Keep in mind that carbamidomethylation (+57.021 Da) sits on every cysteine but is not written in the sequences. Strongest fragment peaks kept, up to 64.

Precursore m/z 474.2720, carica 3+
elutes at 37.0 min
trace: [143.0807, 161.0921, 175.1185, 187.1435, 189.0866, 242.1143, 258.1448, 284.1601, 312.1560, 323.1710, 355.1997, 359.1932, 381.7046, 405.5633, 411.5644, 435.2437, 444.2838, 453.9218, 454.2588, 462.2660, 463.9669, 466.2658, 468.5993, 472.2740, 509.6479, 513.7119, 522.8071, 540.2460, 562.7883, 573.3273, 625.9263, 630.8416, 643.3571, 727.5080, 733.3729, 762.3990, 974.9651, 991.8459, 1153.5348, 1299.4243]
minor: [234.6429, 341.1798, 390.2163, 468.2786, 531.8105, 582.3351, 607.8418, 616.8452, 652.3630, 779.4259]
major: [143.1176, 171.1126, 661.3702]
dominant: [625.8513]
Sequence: VASTIGIPVDHRR - 0.99
Modifications: none; Molecular formula: C61H105N21O18; Mass error: -0.3 ppm; Share of listed intensity explained: 86%; Cleavages seen: 8 of 12; Organism: Schizosaccharomyces pombe; Measured neutral mass: 1419.794 Da; Residues the ladder does not order: G6-I7, P8-D10, H11-R12
Explained peaks:
- 175.1185: y1
- 468.2786: y3
- 234.6429: y3^2
- 779.4259: y6
- 390.2163: y6^2
- 531.8105: y9^2
- 582.3351: y10^2
- 625.8513: y11^2
- 661.3702: y12^2
- 171.1126: b2
- 258.1448: b3
- 359.1932: b4
- 472.2740: b5
- 762.3990: y6-17
- 381.7046: y6-17^2
- 466.2658: y8-18^2
- 522.8071: y9-18^2
- 573.3273: y10-18^2
- 616.8452: y11-18^2
- 652.3630: y12-18^2
- 341.1798: b4-18
- 143.1176: a2
- 444.2838: a5
- 468.5993: precursor-17^3
- 161.0921: internal-ST-28
- 189.0866: internal-ST
- 312.1560: internal-PVD

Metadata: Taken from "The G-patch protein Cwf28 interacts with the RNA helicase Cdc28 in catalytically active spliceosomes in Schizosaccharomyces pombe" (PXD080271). Sample source (organism): Schizosaccharomyces pombe. Sample conditions: strain: h- cwf28-TAP::KanMX4; genotype: Cwf28 C-terminally TAP-tagged; material: tandem affinity purification eluate from cells; treatment: bait: Cwf28-TAP; medium: YE + 5S, 32 °C; extract: tandem affinity purification, tryptic digest. Protease: trypsin. The instrument in this experiment was LTQ Orbitrap Elite; ions were fragmented by HCD.